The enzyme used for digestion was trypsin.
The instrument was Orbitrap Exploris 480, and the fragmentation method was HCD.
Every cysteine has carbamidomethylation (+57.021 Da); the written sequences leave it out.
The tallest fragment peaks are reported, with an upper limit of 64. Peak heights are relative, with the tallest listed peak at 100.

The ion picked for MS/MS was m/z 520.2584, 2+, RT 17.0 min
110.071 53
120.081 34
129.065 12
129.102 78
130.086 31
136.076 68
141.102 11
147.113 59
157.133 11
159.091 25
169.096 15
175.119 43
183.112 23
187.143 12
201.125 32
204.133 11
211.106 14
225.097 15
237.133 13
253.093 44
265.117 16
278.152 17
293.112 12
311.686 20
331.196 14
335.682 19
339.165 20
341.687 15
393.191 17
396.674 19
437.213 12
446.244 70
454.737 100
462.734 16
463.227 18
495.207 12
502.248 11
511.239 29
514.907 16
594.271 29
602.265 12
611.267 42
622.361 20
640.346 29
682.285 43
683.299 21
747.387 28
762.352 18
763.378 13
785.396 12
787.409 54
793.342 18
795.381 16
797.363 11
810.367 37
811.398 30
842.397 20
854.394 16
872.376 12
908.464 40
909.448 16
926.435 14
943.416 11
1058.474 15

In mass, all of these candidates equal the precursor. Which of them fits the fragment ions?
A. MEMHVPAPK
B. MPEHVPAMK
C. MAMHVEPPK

MPEHVPAMK, candidate B. Counting the matched b and y ions gives 3 for A, 10 for B and 3 for C.

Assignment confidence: 0.99
Assigned peaks: [(454.74, "y8^2"), (129.10, "y1-H2O"), (446.24, "y4"), (147.11, "y1"), (110.07, "immonium H"), (908.46, "y8"), (130.09, "y1-NH3"), (811.40, "y7"), (594.27, "b5"), (762.35, "b7"), (463.23, "PEHV internal"), (278.15, "y2"), (341.69, "y6^2"), (495.21, "b4")]